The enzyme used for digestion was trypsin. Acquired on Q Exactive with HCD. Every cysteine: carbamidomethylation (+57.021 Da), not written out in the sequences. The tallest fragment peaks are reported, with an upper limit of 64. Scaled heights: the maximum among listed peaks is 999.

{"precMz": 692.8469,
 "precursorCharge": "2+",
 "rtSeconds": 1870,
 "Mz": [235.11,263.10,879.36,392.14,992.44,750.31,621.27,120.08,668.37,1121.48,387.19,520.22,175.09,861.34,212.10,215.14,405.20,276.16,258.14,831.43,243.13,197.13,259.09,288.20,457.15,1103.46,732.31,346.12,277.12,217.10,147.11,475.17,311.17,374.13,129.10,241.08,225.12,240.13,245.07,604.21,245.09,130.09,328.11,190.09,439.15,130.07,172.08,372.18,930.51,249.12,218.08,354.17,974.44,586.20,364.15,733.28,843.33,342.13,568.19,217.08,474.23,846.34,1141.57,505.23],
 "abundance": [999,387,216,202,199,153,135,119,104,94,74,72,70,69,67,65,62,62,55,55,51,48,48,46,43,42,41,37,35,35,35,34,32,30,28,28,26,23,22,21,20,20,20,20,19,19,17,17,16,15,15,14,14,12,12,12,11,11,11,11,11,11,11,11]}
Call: ENPNVYPPADLR
Probability: 90%
Monoisotopic mass: 1383.6783 Da | Matched intensity: 5% | Backbone bonds with an ion: 4 of 11 | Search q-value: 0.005 | Neutral mass: 1383.679 Da | Residues whose order the peaks leave open: E1-N4, P7-D10, L11-R12
Ion assignments:
288.20 → y2
668.37 → y6
831.43 → y7
930.51 → y8